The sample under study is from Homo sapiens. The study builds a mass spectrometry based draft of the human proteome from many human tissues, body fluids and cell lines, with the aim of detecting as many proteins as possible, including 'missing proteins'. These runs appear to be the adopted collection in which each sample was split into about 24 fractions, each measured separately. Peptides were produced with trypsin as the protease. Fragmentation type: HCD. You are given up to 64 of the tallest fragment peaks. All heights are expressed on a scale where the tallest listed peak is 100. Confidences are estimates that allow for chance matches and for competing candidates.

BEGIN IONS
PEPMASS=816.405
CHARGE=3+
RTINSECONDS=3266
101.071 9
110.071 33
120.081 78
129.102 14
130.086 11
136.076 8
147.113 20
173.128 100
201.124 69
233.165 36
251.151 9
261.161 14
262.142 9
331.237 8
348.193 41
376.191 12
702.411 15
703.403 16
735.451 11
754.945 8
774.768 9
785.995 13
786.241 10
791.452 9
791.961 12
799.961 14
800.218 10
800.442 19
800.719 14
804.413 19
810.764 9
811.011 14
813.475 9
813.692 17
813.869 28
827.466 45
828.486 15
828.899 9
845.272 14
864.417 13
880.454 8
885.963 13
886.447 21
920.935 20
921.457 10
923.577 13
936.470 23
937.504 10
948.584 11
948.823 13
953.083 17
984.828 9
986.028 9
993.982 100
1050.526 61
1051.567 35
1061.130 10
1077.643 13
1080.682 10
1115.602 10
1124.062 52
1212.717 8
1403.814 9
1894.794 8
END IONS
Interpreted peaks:
110.071	immonium H
120.081	immonium F
129.102	y1-H2O
130.086	y1-NH3
136.076	immonium Y
147.113	y1
173.128	a2
201.124	b2
233.165	int(LF-CO)
261.161	int(LF)
331.237	y3
348.193	b3
804.413	y14 2+
864.417	b15-H2O 2+
936.470	y16 2+
993.982	y17 2+
1050.526	y18 2+
1124.062	y19 2+
Top candidate: SLFIDTYSDVGRYIDHYAAIK
Confidence: high, 90%
Molecular formula: C113H167N27O34
Calculated monoisotopic mass: 2446.2169 Da
Intensity explained: 53%
Bond coverage: 7 of 20
Species: Homo sapiens
Neutral mass: 2446.193 Da